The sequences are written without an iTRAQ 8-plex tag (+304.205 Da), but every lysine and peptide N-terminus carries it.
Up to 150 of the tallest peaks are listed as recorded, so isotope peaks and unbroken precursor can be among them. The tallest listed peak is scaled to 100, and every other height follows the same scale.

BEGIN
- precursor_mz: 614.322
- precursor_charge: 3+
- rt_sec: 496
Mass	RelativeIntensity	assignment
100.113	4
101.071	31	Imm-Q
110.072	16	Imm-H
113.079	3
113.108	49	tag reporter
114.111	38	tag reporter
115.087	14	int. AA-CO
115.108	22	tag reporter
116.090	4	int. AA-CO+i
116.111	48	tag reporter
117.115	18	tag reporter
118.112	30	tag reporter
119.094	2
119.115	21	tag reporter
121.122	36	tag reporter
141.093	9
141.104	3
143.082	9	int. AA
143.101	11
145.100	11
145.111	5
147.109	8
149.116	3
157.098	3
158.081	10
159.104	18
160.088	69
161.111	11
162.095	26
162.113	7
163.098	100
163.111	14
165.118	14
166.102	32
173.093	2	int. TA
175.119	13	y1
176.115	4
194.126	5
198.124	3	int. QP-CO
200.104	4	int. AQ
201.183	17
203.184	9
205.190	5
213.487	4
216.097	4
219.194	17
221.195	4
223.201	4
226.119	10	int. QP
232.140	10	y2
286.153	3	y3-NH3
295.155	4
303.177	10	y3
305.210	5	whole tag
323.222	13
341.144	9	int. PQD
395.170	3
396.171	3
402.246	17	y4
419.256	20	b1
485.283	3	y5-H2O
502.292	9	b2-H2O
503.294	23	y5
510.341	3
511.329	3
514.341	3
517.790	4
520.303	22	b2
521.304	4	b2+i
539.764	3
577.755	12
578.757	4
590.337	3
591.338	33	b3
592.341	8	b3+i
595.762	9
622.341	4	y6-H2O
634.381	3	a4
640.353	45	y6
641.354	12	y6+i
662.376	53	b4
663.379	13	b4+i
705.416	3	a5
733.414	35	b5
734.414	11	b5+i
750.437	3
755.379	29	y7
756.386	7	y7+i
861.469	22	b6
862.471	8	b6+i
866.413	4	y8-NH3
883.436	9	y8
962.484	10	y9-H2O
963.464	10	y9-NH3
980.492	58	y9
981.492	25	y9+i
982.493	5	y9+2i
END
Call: NTAAAQPQDHTVAGR
Probability: 0.99
Could also be: nothing close
Mods: only the fixed ones | Theoretical neutral mass: 1839.9494 Da | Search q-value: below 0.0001 | Species: Acanthochromis polyacanthus | Neutral mass: 1839.944 Da

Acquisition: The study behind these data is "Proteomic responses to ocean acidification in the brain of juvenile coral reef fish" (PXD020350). The specimen is from Acanthochromis polyacanthus. Protease for the digest: trypsin. Analysis was carried out on Q Exactive HF.